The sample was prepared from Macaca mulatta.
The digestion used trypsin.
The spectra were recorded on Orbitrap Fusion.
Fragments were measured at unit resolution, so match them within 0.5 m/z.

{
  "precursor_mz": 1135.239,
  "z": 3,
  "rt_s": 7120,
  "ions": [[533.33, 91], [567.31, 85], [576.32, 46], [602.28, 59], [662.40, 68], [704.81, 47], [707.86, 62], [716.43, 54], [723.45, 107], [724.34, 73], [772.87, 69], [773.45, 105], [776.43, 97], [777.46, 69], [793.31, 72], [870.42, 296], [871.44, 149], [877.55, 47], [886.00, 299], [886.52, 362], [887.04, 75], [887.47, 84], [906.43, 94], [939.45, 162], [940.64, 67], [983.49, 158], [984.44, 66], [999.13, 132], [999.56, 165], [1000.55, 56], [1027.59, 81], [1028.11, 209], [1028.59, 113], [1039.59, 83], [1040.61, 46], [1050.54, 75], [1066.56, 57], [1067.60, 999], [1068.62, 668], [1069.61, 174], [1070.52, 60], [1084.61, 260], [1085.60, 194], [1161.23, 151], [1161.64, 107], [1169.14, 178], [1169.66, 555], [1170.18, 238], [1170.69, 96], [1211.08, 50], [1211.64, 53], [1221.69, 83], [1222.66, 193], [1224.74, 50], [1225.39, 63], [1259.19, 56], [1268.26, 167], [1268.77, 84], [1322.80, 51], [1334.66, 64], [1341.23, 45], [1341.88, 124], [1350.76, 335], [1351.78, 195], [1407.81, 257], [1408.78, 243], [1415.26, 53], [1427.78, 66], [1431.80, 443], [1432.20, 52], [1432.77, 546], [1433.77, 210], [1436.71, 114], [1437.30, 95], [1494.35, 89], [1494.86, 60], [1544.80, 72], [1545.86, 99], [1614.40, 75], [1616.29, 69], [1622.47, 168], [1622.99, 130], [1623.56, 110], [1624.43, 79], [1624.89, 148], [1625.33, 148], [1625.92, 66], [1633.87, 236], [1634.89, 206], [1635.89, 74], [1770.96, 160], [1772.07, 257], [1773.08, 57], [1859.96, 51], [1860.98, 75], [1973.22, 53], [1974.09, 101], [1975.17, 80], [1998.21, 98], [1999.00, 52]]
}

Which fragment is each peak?
533.33  b(2)
576.32  y(4)
662.40  b(3)
716.43  y(11)^2
723.45  y(5)
772.87  y(12)^2
776.43  b(4)
870.42  y(6)
871.44  y(6) 13C
886.00  y(14)^2
939.45  b(5)
940.64  b(5) 13C
983.49  y(7)
984.44  y(7) 13C
999.13  y(16)^2
1027.59  y(17)^2
1039.59  a(6)
1050.54  b(6)-17
1066.56  y(8)-18
1067.60  b(6)
1068.62  b(6) 13C
1084.61  y(8)
1085.60  y(8) 13C
1169.14  y(19)^2
1211.08  b(18)^2
1221.69  y(9)
1334.66  y(10)
1341.23  b(20)^2
1350.76  b(8)
1351.78  b(8) 13C
1407.81  b(9)
1408.78  b(9) 13C
1431.80  y(11)
1544.80  y(12)
1633.87  b(11)
1634.89  b(11) 13C
1770.96  y(14)
1859.96  b(13)

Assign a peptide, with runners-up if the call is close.
[TMTpro]-LDENYQPWGPEPELPLHTLFFNTWR
Estimated confidence: near certain, 99%